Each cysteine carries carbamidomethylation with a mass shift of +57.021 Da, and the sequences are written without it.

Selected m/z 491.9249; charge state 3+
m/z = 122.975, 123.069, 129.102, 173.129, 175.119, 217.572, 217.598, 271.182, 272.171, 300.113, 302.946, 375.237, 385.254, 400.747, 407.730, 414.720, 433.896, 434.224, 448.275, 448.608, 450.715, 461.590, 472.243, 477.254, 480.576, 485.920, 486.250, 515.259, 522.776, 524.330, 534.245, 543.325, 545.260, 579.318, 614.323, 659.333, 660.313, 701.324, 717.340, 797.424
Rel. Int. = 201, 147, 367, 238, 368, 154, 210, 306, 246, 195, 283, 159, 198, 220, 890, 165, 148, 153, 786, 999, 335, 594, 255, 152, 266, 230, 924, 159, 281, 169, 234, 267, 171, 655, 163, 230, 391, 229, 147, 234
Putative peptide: CRLTEGSERLPR
Confidence: firm
Competing matches: none in contention
Modified residues: only the fixed ones | Formula: C59H104N22O20S | Monoisotopic mass: 1472.7518 Da | Explained intensity: 43% | Species: Homo sapiens | Measured neutral mass: 1472.753 Da
Fragment assignments:
m/z 175.12: y1
m/z 271.18: y4++
m/z 272.17: y2
m/z 300.11: b2-NH3
m/z 385.25: y3
m/z 407.73: y7++
m/z 485.92: precursor-H2O+++
m/z 486.25: precursor-NH3+++
m/z 522.78: y9++
m/z 524.33: y4-NH3
m/z 545.26: b9++
m/z 579.32: y10++
m/z 660.31: b5
m/z 717.34: b6
m/z 797.42: y7-NH3

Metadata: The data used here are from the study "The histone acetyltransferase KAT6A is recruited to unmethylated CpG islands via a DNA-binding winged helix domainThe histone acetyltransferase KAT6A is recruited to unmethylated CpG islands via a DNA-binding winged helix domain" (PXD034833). The sample originates from Homo sapiens. Cleavage enzyme: trypsin. Precursors were fragmented using HCD; instrument: Q Exactive HF.